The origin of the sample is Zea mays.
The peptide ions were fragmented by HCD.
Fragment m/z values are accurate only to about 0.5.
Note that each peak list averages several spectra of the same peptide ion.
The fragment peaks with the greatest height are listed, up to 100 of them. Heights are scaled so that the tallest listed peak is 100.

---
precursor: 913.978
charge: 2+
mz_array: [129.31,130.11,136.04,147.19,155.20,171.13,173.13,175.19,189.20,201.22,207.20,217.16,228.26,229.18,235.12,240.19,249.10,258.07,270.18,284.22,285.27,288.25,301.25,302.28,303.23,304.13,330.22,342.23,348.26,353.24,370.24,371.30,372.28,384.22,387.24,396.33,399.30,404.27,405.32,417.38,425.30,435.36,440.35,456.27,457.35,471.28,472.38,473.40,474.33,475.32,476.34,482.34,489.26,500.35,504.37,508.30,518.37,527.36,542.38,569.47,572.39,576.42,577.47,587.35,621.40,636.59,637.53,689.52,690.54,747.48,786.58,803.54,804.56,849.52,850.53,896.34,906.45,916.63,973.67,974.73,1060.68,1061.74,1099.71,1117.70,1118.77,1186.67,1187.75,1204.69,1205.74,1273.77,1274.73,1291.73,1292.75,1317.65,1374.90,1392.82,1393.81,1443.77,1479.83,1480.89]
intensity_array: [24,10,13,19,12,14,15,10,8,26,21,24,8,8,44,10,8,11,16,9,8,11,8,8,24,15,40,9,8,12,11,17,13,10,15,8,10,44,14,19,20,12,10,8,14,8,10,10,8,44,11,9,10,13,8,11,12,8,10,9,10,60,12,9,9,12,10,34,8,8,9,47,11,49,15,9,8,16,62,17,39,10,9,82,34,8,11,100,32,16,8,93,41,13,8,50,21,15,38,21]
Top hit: FSLSTSSGSGLNLTATGVK, very strong
Modified residues: none; Elemental formula: C78H131N21O29; Monoisotopic mass: 1825.9422 Da; Share of listed intensity explained: 65%; Bonds covered: 16 of 18
Assignments:
- 147.19: y1
- 207.20: a2
- 217.16: b2-H2O
- 228.26: y2-H2O
- 229.18: y2-NH3
- 235.12: b2
- 303.23: y3
- 330.22: b3-H2O
- 348.26: b3
- 404.27: y4
- 405.32: y4 13C
- 417.38: b4-H2O
- 435.36: b4
- 457.35: y5-H2O
- 475.32: y5
- 476.34: y5 13C
- 508.30: a5
- 518.37: b5-H2O
- 576.42: y6
- 577.47: y6 13C
- 689.52: y7
- 690.54: y7 13C
- 803.54: y8
- 804.56: y8 13C
- 916.63: y9
- 973.67: y10
- 974.73: y10 13C
- 1060.68: y11
- 1061.74: y11 13C
- 1099.71: y12-H2O
- 1117.70: y12
- 1118.77: y12 13C
- 1186.67: y13-H2O
- 1204.69: y13
- 1205.74: y13 13C
- 1273.77: y14-H2O
- 1291.73: y14
- 1292.75: y14 13C
- 1374.90: y15-H2O
- 1392.82: y15
- 1393.81: y15 13C
- 1479.83: y16
- 1480.89: y16 13C